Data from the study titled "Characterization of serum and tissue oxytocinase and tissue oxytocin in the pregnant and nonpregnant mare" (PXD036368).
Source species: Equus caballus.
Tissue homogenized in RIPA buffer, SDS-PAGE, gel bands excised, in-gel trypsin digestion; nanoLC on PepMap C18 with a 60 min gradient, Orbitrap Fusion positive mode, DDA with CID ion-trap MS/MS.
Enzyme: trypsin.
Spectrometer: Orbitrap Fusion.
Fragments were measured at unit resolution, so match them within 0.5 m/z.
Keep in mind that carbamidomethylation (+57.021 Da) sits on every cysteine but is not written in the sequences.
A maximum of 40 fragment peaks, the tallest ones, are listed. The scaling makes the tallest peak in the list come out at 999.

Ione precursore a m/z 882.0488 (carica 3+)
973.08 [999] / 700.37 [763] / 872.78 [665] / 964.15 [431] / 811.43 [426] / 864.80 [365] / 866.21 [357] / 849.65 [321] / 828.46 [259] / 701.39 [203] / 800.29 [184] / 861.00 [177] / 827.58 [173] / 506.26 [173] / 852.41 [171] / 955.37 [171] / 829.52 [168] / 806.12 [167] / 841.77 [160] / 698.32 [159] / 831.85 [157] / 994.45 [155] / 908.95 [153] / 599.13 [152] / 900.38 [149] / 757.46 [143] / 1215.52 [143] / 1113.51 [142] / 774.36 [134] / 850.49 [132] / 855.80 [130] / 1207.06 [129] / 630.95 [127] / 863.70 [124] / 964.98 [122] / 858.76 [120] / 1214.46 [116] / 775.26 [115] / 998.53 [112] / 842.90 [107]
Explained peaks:
630.95  y11++
700.37  y6
701.39  y6 iso1
757.46  b14-H2O++
811.43  y7-NH3
828.46  y7
829.52  y7 iso1
852.41  b16++
908.95  b17++
955.37  y17++
964.15  b18-H2O++
973.08  b18++
998.53  y9 or y18++
1113.51  y10
1207.06  b22++
Proposed peptide: DNPHQGSYNDGAQM[Oxidation]N[Deamidated]GIQPEEIGR (80%)